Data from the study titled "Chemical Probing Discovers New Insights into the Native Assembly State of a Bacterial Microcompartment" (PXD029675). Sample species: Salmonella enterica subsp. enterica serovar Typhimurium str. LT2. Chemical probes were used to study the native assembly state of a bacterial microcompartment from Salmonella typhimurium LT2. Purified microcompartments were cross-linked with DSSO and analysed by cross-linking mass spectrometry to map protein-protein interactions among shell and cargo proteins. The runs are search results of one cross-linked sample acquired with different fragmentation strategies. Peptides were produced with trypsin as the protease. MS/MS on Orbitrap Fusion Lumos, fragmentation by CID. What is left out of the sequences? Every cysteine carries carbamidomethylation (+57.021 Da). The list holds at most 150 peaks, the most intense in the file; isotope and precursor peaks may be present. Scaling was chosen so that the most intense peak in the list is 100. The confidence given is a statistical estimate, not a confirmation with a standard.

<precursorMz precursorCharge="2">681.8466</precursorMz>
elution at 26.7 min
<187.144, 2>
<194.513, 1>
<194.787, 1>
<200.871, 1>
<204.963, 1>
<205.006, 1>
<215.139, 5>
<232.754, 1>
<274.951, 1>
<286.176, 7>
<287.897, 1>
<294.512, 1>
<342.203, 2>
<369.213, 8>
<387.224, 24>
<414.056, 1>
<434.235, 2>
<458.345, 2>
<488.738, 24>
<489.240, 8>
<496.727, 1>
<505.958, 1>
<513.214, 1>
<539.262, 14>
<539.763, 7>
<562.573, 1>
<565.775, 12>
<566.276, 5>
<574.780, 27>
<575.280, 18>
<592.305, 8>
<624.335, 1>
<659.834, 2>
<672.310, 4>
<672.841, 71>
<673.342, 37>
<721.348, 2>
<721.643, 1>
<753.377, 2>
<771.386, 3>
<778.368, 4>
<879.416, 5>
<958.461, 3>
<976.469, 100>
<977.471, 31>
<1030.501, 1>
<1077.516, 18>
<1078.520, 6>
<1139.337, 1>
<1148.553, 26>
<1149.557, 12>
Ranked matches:
* TIATPTGEGTTSAR [firm]
Mods: none | Chemical formula: C55H95N17O23 | Mass error: -0.0 ppm | Intensity explained: 94% | Cleavages seen: 9 of 13 | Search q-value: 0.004 | Neutral mass: 1361.679 Da | Stretches of unproven order: T1-I2, G9-T10, S12-R14
Marked peaks: 187.144 a2+, 215.139 b2+, 286.176 b3+, 369.213 b4-H2O+, 387.224 b4+, 434.235 y4+, 488.738 y10++, 489.240 y10++ isotope, 539.262 y11++, 539.763 y11++ isotope, 565.775 y12-H2O++, 566.276 y12-H2O++ isotope, 574.780 y12++, 575.280 y12++ isotope, 592.305 y6+, 624.335 b7-H2O+, 672.841 precursor-H2O++, 673.342 precursor-H2O++ isotope, 721.348 y7+, 753.377 b8-H2O+, 771.386 b8+, 778.368 y8+, 879.416 y9+, 958.461 y10-H2O+, 976.469 y10+, 977.471 y10+ isotope, 1030.501 b11+, 1077.516 y11+, 1078.520 y11+ isotope, 1148.553 y12+, 1149.557 y12+ isotope